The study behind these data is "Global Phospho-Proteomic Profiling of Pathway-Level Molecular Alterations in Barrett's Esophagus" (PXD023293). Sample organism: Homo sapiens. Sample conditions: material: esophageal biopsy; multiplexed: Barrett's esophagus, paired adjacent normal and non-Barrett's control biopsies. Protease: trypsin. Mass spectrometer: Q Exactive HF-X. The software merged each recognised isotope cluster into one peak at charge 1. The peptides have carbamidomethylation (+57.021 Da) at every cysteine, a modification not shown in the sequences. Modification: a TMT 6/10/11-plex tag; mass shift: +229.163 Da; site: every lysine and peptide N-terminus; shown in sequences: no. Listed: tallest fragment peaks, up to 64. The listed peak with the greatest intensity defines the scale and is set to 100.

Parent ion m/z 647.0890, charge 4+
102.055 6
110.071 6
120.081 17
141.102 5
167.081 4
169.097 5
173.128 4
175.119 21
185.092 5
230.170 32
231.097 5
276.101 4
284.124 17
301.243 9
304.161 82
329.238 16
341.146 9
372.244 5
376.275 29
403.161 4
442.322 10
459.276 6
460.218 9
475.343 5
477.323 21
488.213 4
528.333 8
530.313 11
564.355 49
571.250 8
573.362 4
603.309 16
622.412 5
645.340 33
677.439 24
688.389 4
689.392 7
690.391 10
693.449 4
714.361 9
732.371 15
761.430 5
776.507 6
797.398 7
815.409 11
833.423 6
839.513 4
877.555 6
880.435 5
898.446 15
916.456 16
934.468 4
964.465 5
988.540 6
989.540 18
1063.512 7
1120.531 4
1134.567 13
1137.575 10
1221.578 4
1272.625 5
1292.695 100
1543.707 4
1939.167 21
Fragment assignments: E immonium = 102.055, F immonium = 120.081, intact tag = 230.170, int. PAD = 284.124, int. PADG = 341.146, b2 = 372.244, y1 = 376.275, b3 = 459.276, y2 = 477.323, int. PADGF = 488.213, b4 = 530.313, y3 = 564.355, b5 = 645.340, y4 = 677.439, b6-18 = 714.361, b6 = 732.371, y5 = 776.507, b7-18 = 815.409, b7 = 833.423, y6 = 877.555, b8-18 = 916.456, b8 = 934.468, b9 = 1063.512, b10 = 1120.531, y21-17^2 = 1134.567, b11 = 1221.578, b15-18 = 1543.707
Putative peptide: AASADSTTEGTPADGFTVLSTK 99%
Modifications: only the fixed ones; Formula: C105[13C]8H183N25[15N]2O41; Theoretical neutral mass: 2584.3274 Da; Mass error: -0.2 ppm; Matched intensity: 44%; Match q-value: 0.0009; Taxon: Homo sapiens